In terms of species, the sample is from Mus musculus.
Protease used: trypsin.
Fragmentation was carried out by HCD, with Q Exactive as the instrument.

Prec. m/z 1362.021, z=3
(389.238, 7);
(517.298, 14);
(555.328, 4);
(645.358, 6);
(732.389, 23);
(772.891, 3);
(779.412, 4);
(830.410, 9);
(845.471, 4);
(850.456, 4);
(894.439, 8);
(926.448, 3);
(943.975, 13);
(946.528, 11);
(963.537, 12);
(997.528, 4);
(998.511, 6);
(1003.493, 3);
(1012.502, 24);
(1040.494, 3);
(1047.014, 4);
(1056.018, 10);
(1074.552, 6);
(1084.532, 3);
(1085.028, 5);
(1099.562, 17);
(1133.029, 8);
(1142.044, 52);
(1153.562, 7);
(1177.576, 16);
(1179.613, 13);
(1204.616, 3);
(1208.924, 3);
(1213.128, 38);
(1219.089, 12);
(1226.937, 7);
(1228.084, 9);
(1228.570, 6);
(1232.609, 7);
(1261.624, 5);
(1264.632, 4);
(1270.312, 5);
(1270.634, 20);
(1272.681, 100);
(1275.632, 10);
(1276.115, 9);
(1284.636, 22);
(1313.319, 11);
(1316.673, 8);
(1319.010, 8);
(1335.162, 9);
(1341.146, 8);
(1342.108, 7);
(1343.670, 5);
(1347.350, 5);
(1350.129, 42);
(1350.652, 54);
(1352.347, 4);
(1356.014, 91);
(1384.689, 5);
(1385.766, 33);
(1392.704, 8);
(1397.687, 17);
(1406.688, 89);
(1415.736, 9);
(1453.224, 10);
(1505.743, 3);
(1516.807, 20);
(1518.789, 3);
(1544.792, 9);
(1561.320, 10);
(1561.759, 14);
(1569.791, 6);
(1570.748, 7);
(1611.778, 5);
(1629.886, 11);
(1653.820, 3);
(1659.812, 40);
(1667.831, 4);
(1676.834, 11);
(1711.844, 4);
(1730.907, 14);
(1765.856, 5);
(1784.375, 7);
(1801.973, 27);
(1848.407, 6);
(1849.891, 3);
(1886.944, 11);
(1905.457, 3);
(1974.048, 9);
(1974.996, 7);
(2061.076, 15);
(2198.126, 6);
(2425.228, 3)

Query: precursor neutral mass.
Subtract 1.00728 from the m/z and multiply the result by 3: 4083.041 Da.

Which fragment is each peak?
[(1272.68, "y(12)"), (1356.01, "precursor-H2O(3+)"), (1406.69, "b(27)(2+)"), (1142.04, "b(22)(2+)"), (1659.81, "b(15)"), (1213.13, "y(24)(2+)"), (1385.77, "y(13)"), (1801.97, "y(17)"), (1012.50, "b(19)(2+)"), (732.39, "y(7)"), (1284.64, "b(25)(2+)"), (1270.63, "y(25)(2+)"), (1516.81, "y(14)"), (1099.56, "y(21)(2+)"), (1397.69, "b(27)-H2O(2+)"), (1177.58, "b(23)(2+)"), (2061.08, "y(20)"), (517.30, "y(5)"), (1179.61, "b(11)"), (943.98, "b(18)(2+)"), (1219.09, "b(24)-H2O(2+)"), (963.54, "b(9)"), (1629.89, "y(15)"), (1886.94, "b(18)"), (946.53, "y(9)"), (1676.83, "b(32)(2+)"), (1275.63, "b(25)-H2O(2+)"), (1453.22, "y(28)(2+)"), (1056.02, "b(20)(2+)"), (1276.12, "b(25)-NH3(2+)"), (830.41, "b(15)(2+)"), (1974.05, "y(19)"), (1228.08, "b(24)(2+)"), (1335.16, "y(26)(2+)"), (1544.79, "b(14)"), (1415.74, "b(13)"), (894.44, "b(17)(2+)"), (1341.15, "b(26)-H2O(2+)"), (1133.03, "b(22)-H2O(2+)"), (1319.01, "y(38)(3+)"), (1316.67, "b(12)"), (1784.38, "b(34)(2+)"), (389.24, "y(3)"), (1848.41, "b(36)(2+)"), (2198.13, "y(21)"), (645.36, "y(6)"), (1569.79, "b(30)(2+)"), (1384.69, "y(27)(2+)"), (1611.78, "b(31)-NH3(2+)"), (1085.03, "b(21)(2+) 13C"), (1261.62, "y(25)-H2O(2+)"), (1047.01, "b(20)-H2O(2+)"), (850.46, "b(8)"), (555.33, "b(5)"), (1667.83, "b(32)-H2O(2+)"), (845.47, "y(8)"), (1711.84, "b(33)-NH3(2+)"), (779.41, "b(7)"), (1003.49, "b(19)-H2O(2+)"), (1204.62, "y(24)-NH3(2+)"), (2425.23, "y(24)"), (1084.53, "b(21)(2+)"), (772.89, "b(14)(2+)"), (1505.74, "b(29)(2+)")]

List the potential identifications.
EGRVISHAISEHVEDAGVHSGDATLMLPTQTISQGAIEK (99%)